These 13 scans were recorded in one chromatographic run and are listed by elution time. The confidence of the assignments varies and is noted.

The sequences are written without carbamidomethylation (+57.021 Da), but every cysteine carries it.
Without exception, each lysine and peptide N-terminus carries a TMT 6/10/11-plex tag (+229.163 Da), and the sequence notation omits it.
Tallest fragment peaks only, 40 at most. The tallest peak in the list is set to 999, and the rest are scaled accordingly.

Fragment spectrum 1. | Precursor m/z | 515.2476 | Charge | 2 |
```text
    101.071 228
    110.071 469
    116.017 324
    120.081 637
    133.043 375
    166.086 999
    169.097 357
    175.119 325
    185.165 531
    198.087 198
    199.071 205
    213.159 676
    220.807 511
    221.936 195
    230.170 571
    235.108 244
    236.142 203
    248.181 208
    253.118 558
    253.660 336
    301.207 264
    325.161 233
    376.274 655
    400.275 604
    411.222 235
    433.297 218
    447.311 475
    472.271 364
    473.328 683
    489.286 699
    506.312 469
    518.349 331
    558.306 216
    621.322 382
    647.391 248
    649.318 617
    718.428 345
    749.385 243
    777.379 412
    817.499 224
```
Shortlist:
  TTGCQSF | 95%
Precursor error: +0.6 ppm
Bonds covered: 4 of 6
Measured neutral mass: 1028.481 Da
Peak assignments: 101.07 -> immonium Q; 120.08 -> immonium F; 133.04 -> immonium C(cam); 166.09 -> y1; 230.17 -> intact tag; 235.11 -> y2-H2O; 253.12 -> y2; 489.29 -> b3; 621.32 -> a4; 649.32 -> b4; 749.39 -> a5; 777.38 -> b5

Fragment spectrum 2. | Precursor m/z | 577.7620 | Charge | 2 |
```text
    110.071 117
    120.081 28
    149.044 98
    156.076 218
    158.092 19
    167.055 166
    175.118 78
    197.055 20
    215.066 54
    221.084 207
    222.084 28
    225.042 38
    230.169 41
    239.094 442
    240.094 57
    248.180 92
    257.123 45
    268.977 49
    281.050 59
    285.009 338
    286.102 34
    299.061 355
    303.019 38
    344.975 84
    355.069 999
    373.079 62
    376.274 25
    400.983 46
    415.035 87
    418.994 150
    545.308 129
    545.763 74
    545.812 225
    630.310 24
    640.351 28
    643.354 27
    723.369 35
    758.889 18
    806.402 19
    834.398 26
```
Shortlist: unknown
Measured neutral mass: 1153.509 Da

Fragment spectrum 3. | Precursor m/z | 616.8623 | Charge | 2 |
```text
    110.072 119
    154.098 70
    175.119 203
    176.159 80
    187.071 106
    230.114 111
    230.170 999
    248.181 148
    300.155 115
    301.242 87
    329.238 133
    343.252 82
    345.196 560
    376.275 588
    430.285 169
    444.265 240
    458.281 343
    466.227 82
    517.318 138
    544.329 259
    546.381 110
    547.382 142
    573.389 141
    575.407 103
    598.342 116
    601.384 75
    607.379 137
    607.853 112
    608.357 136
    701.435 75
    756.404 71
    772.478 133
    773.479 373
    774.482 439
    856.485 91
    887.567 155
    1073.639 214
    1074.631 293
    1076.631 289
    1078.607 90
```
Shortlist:
  SSLLASVGNR | 55%
  something else | 45%
Measured neutral mass: 1231.710 Da
Peak assignments: 175.12 -> y1; 230.17 -> intact tag; 517.32 -> b3; 607.85 -> prec-H2O++; 608.36 -> prec-NH3++; 701.44 -> b5

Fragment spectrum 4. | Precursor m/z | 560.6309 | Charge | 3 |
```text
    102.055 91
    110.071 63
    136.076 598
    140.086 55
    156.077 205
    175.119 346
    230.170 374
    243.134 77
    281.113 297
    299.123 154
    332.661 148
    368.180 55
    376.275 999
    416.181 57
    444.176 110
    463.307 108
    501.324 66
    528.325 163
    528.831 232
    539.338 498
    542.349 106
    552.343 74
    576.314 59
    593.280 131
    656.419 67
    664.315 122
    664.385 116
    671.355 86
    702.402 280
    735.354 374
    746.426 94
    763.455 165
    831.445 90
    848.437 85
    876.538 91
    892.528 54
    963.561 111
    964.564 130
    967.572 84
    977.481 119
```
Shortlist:
  SM(ox)EAALEYYK as its M+1 isotope | 99%
Bonds covered: 7 of 9
Measured neutral mass: 1678.871 Da (M+1 peak)
Peak assignments: 102.06 -> immonium E; 136.08 -> immonium Y; 230.17 -> intact tag; 243.13 -> LE internal; 376.28 -> y1; 539.34 -> y2; 593.28 -> b3; 664.32 -> b4; 671.36 -> b5-CH4SO; 702.40 -> y3; 735.35 -> b5; 831.45 -> y4; 848.44 -> b6; 977.48 -> b7

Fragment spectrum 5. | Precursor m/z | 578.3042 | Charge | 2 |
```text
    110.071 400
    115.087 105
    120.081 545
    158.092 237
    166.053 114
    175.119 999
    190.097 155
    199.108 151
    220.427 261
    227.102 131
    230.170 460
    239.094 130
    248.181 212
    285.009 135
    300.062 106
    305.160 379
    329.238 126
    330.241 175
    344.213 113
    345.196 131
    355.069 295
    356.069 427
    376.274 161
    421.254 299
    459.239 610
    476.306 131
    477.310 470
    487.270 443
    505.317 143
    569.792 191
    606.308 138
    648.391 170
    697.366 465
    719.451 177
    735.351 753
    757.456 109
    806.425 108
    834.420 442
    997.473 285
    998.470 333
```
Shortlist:
  NN(deam)FEVFR | 95%
Precursor error: +1.3 ppm
Bonds covered: 6 of 6
Measured neutral mass: 1154.594 Da
Peak assignments: 120.08 -> immonium F; 158.09 -> y1-NH3; 175.12 -> y1; 230.17 -> intact tag; 305.16 -> y2-NH3; 344.21 -> b1; 421.25 -> y3; 459.24 -> b2; 569.79 -> prec-NH3++; 606.31 -> b3; 697.37 -> y5; 735.35 -> b4; 806.43 -> a5; 834.42 -> b5

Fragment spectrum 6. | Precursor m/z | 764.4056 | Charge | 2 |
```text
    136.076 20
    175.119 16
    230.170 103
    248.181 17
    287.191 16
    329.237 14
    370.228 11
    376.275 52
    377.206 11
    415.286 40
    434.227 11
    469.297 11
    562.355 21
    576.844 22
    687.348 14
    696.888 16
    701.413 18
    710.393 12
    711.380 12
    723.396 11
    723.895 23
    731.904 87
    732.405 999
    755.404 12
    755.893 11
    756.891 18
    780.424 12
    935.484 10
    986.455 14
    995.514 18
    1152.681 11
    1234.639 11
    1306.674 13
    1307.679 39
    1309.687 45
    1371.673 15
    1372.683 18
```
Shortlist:
  GM(ox)VNTW(diox)WK | 40%
  something else | 60%
Measured neutral mass: 1526.797 Da
Peak assignments: 230.17 -> intact tag; 287.19 -> b1; 370.23 -> b2-CH4SO; 376.28 -> y1; 434.23 -> b2; 469.30 -> b3-CH4SO; 562.36 -> y2; 732.41 -> prec-CH4SO++; 755.40 -> prec-H2O++; 755.89 -> prec-NH3++; 780.42 -> y3; 995.51 -> y5

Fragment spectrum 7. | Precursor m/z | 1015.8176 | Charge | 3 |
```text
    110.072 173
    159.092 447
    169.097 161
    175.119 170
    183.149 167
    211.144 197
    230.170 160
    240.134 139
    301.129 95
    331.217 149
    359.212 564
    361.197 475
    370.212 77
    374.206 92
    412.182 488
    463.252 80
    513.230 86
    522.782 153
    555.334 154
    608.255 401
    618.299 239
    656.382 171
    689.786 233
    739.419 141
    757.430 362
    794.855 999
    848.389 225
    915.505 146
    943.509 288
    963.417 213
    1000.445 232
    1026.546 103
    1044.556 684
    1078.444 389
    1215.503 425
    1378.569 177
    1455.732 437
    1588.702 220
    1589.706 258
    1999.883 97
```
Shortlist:
  EPVTTWTPAAGDPLYHDDTEGAEWR as its M+2 isotope | 99%
Bonds covered: 15 of 24
Measured neutral mass: 3044.431 Da (M+2 peak)
Peak assignments: 110.07 -> immonium H; 159.09 -> immonium W; 169.10 -> PA internal; 175.12 -> y1; 183.15 -> PL-CO internal; 211.14 -> PL internal; 230.17 -> intact tag; 240.13 -> PAA internal; 301.13 -> YH internal; 331.22 -> a1; 359.21 -> b1; 361.20 -> y2; 374.21 -> PLY internal; 412.18 -> PAAGD internal; 555.33 -> b3; 608.26 -> y10++; 618.30 -> y5; 656.38 -> b4; 689.79 -> y11++; 739.42 -> b5-H2O; 757.43 -> b5; 794.86 -> y13++; 848.39 -> y7; 943.51 -> b6; 963.42 -> y8; 1000.45 -> y18++; 1026.55 -> b7-H2O; 1044.56 -> b7; 1078.44 -> y9; 1215.50 -> y10; 1378.57 -> y11; 1455.73 -> b12; 1588.70 -> y13; 1589.71 -> y13 isotope; 1999.88 -> y18

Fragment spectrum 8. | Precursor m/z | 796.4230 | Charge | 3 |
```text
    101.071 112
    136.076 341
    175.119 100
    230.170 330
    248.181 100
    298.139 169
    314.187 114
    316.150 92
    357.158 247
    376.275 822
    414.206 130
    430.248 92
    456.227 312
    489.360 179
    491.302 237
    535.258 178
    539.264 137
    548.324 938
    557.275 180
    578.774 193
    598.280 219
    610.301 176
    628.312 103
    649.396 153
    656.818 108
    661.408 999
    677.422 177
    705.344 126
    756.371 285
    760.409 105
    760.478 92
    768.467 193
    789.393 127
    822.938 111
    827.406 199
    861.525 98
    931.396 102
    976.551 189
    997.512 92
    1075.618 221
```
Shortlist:
  VVMSNVQLALQSM(ox)VAEHER as its M+1 isotope | 40%
  something else | 60%
Measured neutral mass: 2386.247 Da (M+1 peak)
Peak assignments: 101.07 -> immonium Q; 175.12 -> y1; 230.17 -> intact tag; 760.41 -> b5

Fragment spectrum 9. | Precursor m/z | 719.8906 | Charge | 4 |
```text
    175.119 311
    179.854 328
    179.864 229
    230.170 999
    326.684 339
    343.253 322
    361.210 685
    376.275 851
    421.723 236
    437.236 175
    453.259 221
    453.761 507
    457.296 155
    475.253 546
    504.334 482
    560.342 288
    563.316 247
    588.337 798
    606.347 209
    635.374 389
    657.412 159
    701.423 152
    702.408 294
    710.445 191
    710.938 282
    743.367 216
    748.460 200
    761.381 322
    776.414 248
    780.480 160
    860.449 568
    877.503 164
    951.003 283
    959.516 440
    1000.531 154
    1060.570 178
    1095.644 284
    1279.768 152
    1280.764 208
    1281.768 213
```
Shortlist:
  NLGCSVVPSGP(ox)GNTATQIEIMQK as its M+1 isotope | 80%
  NLGCSVVP(ox)SGPGNTATQIEIMQK as its M+1 isotope | 5%
  something else | 15%
Measured neutral mass: 2875.533 Da (M+1 peak)
Peak assignments (first sequence): 230.17 -> intact tag; 376.28 -> y1; 457.30 -> b2; 504.33 -> y2; 635.37 -> y3; 743.37 -> b5-H2O; 748.46 -> y4; 761.38 -> b5; 860.45 -> b6; 877.50 -> y5; 959.52 -> b7

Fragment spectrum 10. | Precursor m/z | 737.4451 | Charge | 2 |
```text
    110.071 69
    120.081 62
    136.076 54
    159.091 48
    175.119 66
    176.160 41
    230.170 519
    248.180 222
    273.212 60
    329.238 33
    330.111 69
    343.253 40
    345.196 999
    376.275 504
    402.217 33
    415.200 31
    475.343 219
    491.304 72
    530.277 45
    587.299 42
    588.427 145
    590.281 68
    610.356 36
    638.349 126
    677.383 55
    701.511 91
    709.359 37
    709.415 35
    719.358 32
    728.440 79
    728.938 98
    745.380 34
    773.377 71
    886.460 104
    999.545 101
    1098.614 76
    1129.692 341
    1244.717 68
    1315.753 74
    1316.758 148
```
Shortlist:
  N(deam)GQGWLIVK | 99%
Precursor error: -0.0 ppm
Bonds covered: 8 of 8
Measured neutral mass: 1472.876 Da
Peak assignments: 159.09 -> immonium W; 230.17 -> intact tag; 345.20 -> b1; 376.28 -> y1; 402.22 -> b2; 475.34 -> y2; 530.28 -> b3; 587.30 -> b4; 588.43 -> y3; 701.51 -> y4; 728.44 -> prec-H2O++; 728.94 -> prec-NH3++; 745.38 -> a5; 773.38 -> b5; 886.46 -> b6; 999.55 -> b7; 1098.61 -> b8; 1129.69 -> y8

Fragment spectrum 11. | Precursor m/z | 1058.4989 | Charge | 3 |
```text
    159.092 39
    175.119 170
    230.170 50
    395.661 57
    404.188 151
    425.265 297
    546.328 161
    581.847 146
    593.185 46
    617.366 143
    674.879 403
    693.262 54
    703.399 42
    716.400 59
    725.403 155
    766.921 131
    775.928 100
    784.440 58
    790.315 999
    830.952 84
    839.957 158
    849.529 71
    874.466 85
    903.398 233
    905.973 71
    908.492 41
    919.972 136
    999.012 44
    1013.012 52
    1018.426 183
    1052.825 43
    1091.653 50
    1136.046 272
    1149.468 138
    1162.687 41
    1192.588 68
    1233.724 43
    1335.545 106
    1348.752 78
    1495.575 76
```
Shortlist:
  KFDIEAADTTQCWMDIPCEGGN(deam)R | 95%
Precursor error: +2.5 ppm
Bonds covered: 16 of 22
Measured neutral mass: 3172.475 Da
Peak assignments: 159.09 -> immonium W; 175.12 -> y1; 230.17 -> intact tag; 395.66 -> y7++; 404.19 -> y4; 425.27 -> b3++; 546.33 -> b5++; 581.85 -> b6++; 593.19 -> CWMD internal; 617.37 -> b7++; 674.88 -> b8++; 693.26 -> y6; 716.40 -> b9-H2O++; 725.40 -> b9++; 766.92 -> b10-H2O++; 775.93 -> b10++; 790.32 -> y7; 830.95 -> b11-H2O++; 839.96 -> b11++; 849.53 -> b3; 903.40 -> y8; 919.97 -> b12++; 1013.01 -> b13++; 1018.43 -> y9; 1052.83 -> prec-NH3+++; 1091.65 -> b5; 1136.05 -> b15++; 1149.47 -> y10; 1162.69 -> b6; 1192.59 -> b16++; 1233.72 -> b7; 1335.55 -> y11; 1348.75 -> b8; 1495.58 -> y12

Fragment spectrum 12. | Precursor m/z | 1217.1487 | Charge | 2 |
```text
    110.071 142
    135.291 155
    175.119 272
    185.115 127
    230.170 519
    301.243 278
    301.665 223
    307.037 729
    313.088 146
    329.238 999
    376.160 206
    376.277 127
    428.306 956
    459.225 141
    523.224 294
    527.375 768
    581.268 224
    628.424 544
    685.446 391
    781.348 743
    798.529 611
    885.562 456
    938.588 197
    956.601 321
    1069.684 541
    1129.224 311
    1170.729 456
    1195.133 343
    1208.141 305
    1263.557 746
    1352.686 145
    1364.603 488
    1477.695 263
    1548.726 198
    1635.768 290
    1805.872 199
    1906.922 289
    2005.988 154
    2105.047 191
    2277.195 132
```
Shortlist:
  VVVTGLSAITPVGNDAETSW(diox)R | 90%
Precursor error: +3.2 ppm
Bonds covered: 13 of 20
Measured neutral mass: 2432.283 Da
Peak assignments: 175.12 -> y1; 230.17 -> intact tag; 301.24 -> a1; 329.24 -> b1; 376.16 -> y2-NH3; 428.31 -> b2; 527.38 -> b3; 581.27 -> y4; 628.42 -> b4; 685.45 -> b5; 781.35 -> y6; 798.53 -> b6; 885.56 -> b7; 938.59 -> b8-H2O; 956.60 -> b8; 1069.68 -> b9; 1170.73 -> b10; 1208.14 -> prec-H2O++; 1263.56 -> y11; 1364.60 -> y12; 1477.70 -> y13; 1548.73 -> y14; 1635.77 -> y15; 1805.87 -> y17; 1906.92 -> y18; 2005.99 -> y19; 2105.05 -> y20

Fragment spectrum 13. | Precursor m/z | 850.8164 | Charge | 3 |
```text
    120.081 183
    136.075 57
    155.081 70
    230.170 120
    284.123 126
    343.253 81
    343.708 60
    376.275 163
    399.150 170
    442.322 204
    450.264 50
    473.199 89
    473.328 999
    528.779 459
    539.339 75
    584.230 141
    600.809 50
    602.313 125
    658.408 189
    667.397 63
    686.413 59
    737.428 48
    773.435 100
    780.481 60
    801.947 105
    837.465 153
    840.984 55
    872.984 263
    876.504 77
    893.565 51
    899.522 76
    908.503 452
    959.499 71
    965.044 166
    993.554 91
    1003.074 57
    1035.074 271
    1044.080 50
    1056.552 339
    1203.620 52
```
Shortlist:
  QQPM(ox)LEDILGTSVIIQYK | 85%
  something else | 15%
Precursor error: +3.6 ppm
Bonds covered: 5 of 17
Measured neutral mass: 2549.427 Da
Peak assignments: 136.08 -> immonium Y; 230.17 -> intact tag; 376.28 -> y1; 539.34 -> y2; 667.40 -> y3; 780.48 -> y4; 893.57 -> y5; 908.50 -> b6-CH4SO

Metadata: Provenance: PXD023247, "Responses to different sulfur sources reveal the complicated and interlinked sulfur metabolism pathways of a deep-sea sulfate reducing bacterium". The material is from Oceanidesulfovibrio marinus. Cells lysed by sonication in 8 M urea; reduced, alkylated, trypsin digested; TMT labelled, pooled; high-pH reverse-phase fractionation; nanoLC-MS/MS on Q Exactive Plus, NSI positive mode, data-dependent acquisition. The sample: run type: fraction series; strain: CS1; material: cells. enzyme=trypsin. Instrument and fragmentation method: Q Exactive Plus, HCD.